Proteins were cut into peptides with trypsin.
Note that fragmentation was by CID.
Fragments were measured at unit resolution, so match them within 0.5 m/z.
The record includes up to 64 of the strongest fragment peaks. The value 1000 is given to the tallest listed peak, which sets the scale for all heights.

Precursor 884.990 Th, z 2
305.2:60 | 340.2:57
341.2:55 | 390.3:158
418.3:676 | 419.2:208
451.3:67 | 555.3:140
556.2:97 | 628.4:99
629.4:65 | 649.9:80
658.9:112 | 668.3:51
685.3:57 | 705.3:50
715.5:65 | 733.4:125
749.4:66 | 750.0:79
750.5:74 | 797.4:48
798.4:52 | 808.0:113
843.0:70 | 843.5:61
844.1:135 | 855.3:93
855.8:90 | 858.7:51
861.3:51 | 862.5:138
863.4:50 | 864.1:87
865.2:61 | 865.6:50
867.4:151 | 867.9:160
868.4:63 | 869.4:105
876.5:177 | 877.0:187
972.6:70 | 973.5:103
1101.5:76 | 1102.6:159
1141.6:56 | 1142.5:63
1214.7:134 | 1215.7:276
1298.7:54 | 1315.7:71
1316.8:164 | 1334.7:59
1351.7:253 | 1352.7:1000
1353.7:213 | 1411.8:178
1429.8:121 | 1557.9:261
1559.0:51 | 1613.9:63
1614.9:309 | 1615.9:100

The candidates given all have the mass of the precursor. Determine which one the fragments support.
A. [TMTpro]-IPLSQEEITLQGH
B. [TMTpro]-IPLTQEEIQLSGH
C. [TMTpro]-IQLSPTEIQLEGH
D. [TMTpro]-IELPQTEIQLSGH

Choice A, [TMTpro]-IPLSQEEITLQGH. Matching the b and y ions to the spectrum gives 15 for A, 5 for B, 5 for C and 4 for D.

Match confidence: almost certain
Annotated peaks: 390.3 [a1] | 418.3 [b1] | 419.2 [b1 isotope] | 555.3 [y5] | 628.4 [b3] | 668.3 [y6] | 715.5 [b4] | 797.4 [y7] | 843.5 [b5] | 972.6 [b6] | 1101.5 [b7] | 1141.6 [y10] | 1214.7 [b8] | 1298.7 [b9-17] | 1315.7 [b9] | 1334.7 [y12-17] | 1351.7 [y12] | 1411.8 [b10-17] | 1613.9 [b12]